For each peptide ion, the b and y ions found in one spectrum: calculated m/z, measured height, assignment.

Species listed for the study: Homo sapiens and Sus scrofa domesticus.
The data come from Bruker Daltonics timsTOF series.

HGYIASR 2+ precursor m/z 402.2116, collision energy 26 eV
333.188 | 43 [y3] / 358.151 | 89 [b3] / 446.272 | 46 [y4] /
471.235 | 117 [b4] / 542.272 | 94 [b5] / 609.336 | 219 [y5] /
666.357 | 1000 [y6]

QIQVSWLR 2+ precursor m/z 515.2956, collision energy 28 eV
288.203 | 246 [y2] / 561.314 | 355 [y4] / 660.383 | 398 [y5] /
788.441 | 1000 [y6] / 901.525 | 192 [y7]

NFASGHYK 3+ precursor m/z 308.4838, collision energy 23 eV
252.632 | 653 [y4^2] / 296.148 | 1000 [y5^2] / 310.176 | 524 [y2] /
447.235 | 775 [y3] / 504.257 | 708 [y4] / 591.289 | 571 [y5] /
662.326 | 538 [y6]

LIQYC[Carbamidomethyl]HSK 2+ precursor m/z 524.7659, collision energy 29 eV
355.234 | 204 [b3] / 371.204 | 388 [y3] / 531.234 | 1000 [y4] /
694.298 | 369 [y5] / 822.356 | 879 [y6] / 935.440 | 446 [y7]